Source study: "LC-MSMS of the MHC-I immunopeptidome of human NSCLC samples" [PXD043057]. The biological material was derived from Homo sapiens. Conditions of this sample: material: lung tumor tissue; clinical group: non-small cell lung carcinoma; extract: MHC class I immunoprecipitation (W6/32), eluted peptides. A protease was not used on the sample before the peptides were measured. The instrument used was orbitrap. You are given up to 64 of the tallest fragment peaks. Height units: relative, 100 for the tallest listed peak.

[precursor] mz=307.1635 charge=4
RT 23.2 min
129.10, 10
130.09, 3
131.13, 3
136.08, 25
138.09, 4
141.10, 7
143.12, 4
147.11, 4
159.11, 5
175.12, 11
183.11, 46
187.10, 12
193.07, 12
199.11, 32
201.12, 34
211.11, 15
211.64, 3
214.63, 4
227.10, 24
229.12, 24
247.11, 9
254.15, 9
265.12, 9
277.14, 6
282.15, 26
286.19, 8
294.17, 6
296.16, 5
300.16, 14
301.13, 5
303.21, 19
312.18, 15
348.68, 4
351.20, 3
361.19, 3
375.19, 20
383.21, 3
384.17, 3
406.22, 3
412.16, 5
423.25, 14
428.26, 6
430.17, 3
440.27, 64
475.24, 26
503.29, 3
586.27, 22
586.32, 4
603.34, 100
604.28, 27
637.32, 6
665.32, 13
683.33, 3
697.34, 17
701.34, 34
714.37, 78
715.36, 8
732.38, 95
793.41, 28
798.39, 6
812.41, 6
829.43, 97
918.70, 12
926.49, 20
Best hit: EVAPPEYHRK
Confidence in the match: 0.99
Modifications: none
Formula: C55H84N16O16
Monoisotopic mass: 1224.6251 Da
Precursor error: -0.2 ppm
Organism: Homo sapiens
Observed mass: 1224.625 Da
Interpreted peaks:
m/z 129.10: y1-H2O
m/z 130.09: y1-NH3
m/z 136.08: imm. Y
m/z 147.11: y1
m/z 199.11: internal PE-CO
m/z 201.12: a2
m/z 211.11: b2-H2O
m/z 227.10: internal PE
m/z 229.12: b2
m/z 282.15: b3-H2O
m/z 286.19: y2-NH3
m/z 294.17: internal HR
m/z 300.16: b3
m/z 301.13: internal YH
m/z 303.21: y2
m/z 406.22: y6-H2O²⁺
m/z 412.16: internal EYH-H2O
m/z 423.25: y3-NH3
m/z 430.17: internal EYH
m/z 440.27: y3
m/z 586.27: internal EYHR
m/z 603.34: y4
m/z 683.33: internal PEYHR
m/z 714.37: y5-H2O
m/z 715.36: y5-NH3
m/z 732.38: y5
m/z 812.41: y6-NH3
m/z 829.43: y6
m/z 926.49: y7